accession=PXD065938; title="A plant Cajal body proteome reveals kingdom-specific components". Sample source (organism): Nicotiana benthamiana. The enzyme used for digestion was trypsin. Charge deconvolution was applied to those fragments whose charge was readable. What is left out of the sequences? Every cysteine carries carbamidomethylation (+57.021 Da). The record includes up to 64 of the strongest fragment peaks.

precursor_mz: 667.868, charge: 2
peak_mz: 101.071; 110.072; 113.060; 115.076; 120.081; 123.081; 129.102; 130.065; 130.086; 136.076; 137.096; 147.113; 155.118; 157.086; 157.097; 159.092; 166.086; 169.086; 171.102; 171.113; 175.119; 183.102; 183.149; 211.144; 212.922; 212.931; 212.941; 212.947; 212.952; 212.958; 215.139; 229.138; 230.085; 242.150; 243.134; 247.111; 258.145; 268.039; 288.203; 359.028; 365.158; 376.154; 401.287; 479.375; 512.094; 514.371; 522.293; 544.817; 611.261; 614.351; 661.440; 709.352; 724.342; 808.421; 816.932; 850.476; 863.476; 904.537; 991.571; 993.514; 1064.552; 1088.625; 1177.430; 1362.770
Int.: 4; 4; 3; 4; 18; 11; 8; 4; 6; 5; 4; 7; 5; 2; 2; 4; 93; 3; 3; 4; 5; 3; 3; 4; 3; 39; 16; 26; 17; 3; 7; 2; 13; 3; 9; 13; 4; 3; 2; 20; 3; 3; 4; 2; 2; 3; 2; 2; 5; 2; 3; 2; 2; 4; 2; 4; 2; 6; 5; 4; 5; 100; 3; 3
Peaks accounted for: immonium F at 120.081, immonium W at 159.092, y1 at 175.119, b2 at 247.111, y2 at 288.203, y3 at 401.287, y4 at 514.371, y9++ at 544.817, y5 at 661.440, y7 at 904.537, y8 at 991.571, y9 at 1088.625
What it could be:
1) VM[+15.9949]PSGWFLLLR (confidence 0.99)
Modifications: oxidation on M2; Formula: C64H99N15O14S; Explained intensity: 29%; Backbone bonds with an ion: 8 of 10; Precursor neutral mass: 1333.721 Da; Order taken from the database: V1-M2, G5-W6